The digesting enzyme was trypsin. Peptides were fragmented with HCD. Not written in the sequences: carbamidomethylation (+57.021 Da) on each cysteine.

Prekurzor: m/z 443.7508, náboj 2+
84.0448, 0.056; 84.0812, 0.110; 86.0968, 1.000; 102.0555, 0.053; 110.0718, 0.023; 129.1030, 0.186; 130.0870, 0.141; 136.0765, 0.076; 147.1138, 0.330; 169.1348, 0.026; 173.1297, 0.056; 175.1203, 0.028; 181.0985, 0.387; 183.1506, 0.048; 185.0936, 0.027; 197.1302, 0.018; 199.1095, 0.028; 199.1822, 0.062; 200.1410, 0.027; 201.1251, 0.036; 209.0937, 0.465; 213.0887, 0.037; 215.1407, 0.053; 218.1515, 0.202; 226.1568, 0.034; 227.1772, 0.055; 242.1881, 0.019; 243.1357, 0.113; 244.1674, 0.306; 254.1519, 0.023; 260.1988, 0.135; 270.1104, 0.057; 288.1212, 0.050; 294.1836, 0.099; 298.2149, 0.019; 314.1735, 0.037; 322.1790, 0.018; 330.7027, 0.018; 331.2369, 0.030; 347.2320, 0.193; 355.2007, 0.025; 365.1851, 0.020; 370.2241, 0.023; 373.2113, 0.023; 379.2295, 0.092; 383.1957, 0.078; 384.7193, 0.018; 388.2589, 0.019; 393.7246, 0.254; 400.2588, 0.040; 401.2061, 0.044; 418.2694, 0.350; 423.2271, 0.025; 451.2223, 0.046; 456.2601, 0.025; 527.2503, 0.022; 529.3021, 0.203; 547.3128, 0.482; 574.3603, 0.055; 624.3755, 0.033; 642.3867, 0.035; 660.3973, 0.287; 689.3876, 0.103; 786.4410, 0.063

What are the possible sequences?
EPIEASIK
Chance of being right: 99%

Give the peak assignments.
86.0968 immonium L/I
547.3128 y5
209.0937 b2-H2O
418.2694 y4
147.1138 y1
660.3973 y6
529.3021 y5-H2O
347.2320 y3
129.1030 y1-H2O
130.0870 y1-NH3
260.1988 y2
243.1357 internal-IE
84.0812 immonium K-NH3
379.2295 y7^2
270.1104 internal-EAS-H2O
84.0448 immonium E-H2O
215.1407 internal-IE-CO
102.0555 a1
288.1212 internal-EAS
451.2223 b4-H2O
401.2061 internal-IEAS
400.2588 y4-H2O
314.1735 internal-IEA
201.1251 y4-NH3^2
642.3867 y6-H2O
199.1095 a2
370.2241 y7-H2O^2
242.1881 y2-H2O
322.1790 b3-H2O
330.7027 y6^2
Probable co-eluting peptide: VPDSVQLK (2+, m/z 443.26): b2 197.1302, y3 388.2589, y5 574.3603, y6 689.3876, y7 786.4410